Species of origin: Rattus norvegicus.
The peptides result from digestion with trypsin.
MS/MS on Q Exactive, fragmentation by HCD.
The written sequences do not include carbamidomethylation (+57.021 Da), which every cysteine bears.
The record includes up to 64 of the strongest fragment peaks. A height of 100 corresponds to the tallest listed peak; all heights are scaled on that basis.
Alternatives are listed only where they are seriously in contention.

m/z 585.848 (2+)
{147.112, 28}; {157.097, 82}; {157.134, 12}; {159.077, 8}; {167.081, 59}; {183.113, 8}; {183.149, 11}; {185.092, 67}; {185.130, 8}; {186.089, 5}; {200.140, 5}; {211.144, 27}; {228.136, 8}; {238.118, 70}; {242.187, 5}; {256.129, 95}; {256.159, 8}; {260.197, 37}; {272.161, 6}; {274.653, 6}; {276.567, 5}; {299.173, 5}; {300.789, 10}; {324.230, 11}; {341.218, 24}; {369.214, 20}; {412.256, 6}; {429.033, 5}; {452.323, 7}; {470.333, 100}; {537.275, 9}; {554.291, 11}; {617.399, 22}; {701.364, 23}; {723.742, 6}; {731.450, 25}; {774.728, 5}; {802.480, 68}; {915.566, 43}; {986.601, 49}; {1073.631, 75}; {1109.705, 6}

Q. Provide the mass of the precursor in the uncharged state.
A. 1169.681 Da, i.e. (m/z − 1.00728) × 2.

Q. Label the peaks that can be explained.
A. 147.112 y1 +K; 260.197 y2 +L; 470.333 y4 +PL; 617.399 y5 +F; 731.450 y6 +N; 802.480 y7 +A; 915.566 y8 +L; 986.601 y9 +A; 1073.631 y10 +S; 185.092 b2 +PS; 256.129 b3 +A; 369.214 b4 +L; 554.291 b6 +AN; 701.364 b7 +F; 242.187 y2-H2O; 452.323 y4-H2O; 167.081 b2-H2O; 238.118 b3-H2O; 157.097 a2; 228.136 a3; 341.218 a4; 157.134 internal AL-CO; 159.077 internal SA; 183.149 internal PL-CO; 185.130 internal AL; 211.144 internal PL; 272.161 internal SAL; 299.173 internal LAN; 324.230 internal PLL

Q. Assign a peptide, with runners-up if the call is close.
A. PSALANFPLLK
ID confidence: 0.99

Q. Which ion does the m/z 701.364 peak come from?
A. m/z 701.364 corresponds to b7, i.e. the first 7 residues (PSALANF), charge 1+.

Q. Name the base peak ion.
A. You are looking at y4 at m/z 470.333, which corresponds to the last 4 residues (PLLK), charge 1+.

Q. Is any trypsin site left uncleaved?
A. No.

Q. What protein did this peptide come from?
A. Glutathione S-transferase alpha-3 (Gsta3, P04904), residues 172 to 182.